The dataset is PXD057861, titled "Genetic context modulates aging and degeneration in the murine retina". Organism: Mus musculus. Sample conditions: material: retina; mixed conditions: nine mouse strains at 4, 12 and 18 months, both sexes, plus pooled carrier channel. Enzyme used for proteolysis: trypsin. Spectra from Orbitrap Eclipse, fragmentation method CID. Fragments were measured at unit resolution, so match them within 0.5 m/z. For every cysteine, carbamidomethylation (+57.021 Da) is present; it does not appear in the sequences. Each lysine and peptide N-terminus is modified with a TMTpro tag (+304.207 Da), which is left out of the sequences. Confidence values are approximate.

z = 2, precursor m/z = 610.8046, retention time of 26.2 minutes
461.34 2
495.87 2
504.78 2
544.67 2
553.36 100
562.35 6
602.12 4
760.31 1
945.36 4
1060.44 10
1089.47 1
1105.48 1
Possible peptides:
#1 RPSANCDP | almost certain
Elemental formula: C43[13C]7H82N14[15N]2O17S; Calculated mass: 1219.5940 Da; Precursor error: +0.5 ppm; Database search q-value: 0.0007; Peptide ends: one end was not made by the enzyme; Stretches of unproven order: P2-D7
Interpreted peaks: [(553.36, "b7++"), (461.34, "b1"), (1105.48, "b7")]